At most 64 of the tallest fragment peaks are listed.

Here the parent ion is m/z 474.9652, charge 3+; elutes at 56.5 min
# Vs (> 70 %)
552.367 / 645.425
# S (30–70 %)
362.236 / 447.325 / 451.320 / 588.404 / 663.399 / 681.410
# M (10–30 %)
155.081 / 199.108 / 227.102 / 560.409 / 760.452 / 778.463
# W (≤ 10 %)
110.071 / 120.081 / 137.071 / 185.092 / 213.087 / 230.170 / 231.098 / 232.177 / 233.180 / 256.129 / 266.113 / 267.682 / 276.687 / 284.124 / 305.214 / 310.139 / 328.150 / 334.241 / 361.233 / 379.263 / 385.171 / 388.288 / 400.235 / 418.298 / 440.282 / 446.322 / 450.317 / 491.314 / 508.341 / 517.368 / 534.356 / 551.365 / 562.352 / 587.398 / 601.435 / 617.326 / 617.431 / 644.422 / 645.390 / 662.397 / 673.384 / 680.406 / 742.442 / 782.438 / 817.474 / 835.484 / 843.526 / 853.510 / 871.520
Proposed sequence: [TMTpro]-GLLGPETK[TMTpro] (confidence 99%)
Molecular formula: C52[13C]14H113N11[15N]4O18
Mass error: -0.1 ppm
Intensity explained: 89%
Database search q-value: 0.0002
Protein: Disks large-associated protein 3 (Dlgap3, P97838)
Residues: 350-357
Taxon: Rattus norvegicus
Order taken from the database: none
Identified fragments: 155.081 = internal GP, 199.108 = internal PE-CO, 213.087 = internal ET-H2O, 227.102 = internal PE, 231.098 = internal ET, 266.113 = internal GPE-H2O, 267.682 = y(2)-H2O++, 276.687 = y(2)++, 284.124 = internal GPE, 305.214 = intact tag, 310.139 = internal PET-H2O, 328.150 = internal PET, 334.241 = a(1)+, 362.236 = b(1)+, 385.171 = internal GPET, 447.325 = a(2)+, 451.320 = y(1)+, 534.356 = y(2)-H2O+, 552.367 = y(2)+, 560.409 = a(3)+, 588.404 = b(3)+, 617.431 = a(4)+, 645.425 = b(4)+, 663.399 = y(3)-H2O+, 681.410 = y(3)+, 760.452 = y(4)-H2O+, 778.463 = y(4)+, 817.474 = y(5)-H2O+, 835.484 = y(5)+, 843.526 = a(6)+, 853.510 = b(6)-H2O+, 871.520 = b(6)+

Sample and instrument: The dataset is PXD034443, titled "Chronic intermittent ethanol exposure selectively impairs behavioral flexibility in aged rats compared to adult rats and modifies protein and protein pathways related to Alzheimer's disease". The biological source of the sample is Rattus norvegicus. Experimental condition: material: hippocampus; time: aged (70 weeks old at start); tmt mix: ethanol gavage and water gavage rats; fraction: 10. Digestion protease: trypsin. The mass spectrometer was Q Exactive HF.